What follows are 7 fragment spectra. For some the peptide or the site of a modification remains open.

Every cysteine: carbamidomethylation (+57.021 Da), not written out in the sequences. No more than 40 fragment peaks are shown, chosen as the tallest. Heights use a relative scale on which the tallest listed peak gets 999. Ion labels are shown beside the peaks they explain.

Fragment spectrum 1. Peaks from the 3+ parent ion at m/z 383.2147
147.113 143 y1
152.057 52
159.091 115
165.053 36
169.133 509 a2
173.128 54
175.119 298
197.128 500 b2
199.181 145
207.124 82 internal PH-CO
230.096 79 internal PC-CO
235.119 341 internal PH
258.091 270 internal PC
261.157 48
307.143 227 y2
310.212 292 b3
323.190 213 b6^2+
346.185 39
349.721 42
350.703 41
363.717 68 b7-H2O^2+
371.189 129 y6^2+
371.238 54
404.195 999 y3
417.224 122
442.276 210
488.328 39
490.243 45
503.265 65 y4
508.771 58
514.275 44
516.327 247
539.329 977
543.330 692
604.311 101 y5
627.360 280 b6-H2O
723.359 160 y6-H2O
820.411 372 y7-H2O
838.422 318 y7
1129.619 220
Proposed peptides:
  (+26.02)-IGLPHTVPCK | very likely

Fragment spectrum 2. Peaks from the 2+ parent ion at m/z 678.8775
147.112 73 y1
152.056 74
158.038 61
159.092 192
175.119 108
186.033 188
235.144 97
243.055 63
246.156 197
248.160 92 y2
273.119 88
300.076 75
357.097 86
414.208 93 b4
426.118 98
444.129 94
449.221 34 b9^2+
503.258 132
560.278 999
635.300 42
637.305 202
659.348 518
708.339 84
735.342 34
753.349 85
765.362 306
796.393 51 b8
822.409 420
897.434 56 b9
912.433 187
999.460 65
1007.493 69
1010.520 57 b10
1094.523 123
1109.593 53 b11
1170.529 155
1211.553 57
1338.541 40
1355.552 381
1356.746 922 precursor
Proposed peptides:
  RAADGPIN(+0.98)TIVTK | likely

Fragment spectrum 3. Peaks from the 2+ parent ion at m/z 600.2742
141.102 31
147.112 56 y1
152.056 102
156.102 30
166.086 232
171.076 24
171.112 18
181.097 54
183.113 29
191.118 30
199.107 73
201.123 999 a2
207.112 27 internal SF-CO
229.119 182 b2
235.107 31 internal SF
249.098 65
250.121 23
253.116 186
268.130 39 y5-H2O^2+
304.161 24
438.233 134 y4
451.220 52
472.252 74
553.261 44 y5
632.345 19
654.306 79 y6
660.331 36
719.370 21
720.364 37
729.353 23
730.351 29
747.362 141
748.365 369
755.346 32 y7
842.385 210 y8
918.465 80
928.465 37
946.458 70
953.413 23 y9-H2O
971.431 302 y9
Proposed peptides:
  DIESTTDGSFK | near certain

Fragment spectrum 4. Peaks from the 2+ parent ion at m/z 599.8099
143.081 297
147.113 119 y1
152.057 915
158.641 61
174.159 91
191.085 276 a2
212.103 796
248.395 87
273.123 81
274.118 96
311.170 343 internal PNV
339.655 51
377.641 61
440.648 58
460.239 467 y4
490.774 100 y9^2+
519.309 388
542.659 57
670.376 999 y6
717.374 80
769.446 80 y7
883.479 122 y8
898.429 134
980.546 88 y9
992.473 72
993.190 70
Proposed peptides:
  SMPNVPLPSEK | near certain

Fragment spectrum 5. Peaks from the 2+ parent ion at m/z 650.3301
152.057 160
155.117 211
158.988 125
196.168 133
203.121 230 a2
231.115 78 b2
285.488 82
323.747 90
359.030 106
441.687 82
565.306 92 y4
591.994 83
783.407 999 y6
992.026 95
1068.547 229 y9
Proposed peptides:
  VMDGIFAYLNR as its M+1 isotope | toss-up

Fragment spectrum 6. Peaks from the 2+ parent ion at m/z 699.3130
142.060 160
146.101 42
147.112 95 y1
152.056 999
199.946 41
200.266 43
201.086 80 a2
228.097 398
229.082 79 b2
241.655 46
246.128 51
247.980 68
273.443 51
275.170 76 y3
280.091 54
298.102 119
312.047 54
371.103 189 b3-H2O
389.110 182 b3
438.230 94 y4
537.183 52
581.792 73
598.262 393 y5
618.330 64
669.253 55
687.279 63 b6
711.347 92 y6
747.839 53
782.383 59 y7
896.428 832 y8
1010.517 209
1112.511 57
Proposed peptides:
  (+26.02)-DSCINAICYGAK | very likely

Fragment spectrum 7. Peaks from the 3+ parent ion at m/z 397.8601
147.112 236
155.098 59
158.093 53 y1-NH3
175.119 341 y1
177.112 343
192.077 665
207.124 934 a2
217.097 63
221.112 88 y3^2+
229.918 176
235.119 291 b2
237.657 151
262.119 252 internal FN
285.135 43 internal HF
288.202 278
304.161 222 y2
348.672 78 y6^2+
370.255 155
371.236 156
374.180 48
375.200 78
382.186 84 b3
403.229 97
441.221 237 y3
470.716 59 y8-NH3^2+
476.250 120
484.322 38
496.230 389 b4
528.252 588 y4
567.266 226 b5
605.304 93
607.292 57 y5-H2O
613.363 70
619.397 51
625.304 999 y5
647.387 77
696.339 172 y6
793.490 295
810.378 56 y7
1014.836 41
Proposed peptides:
  (+26.02)-AHFNAPSHER | very likely

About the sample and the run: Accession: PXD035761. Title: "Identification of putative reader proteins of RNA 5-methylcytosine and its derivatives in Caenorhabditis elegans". Species of origin: Caenorhabditis elegans. The proteins had been digested by trypsin. Data were collected on Q Exactive. Fragments with a clear isotope pattern were recalculated as singly charged ions.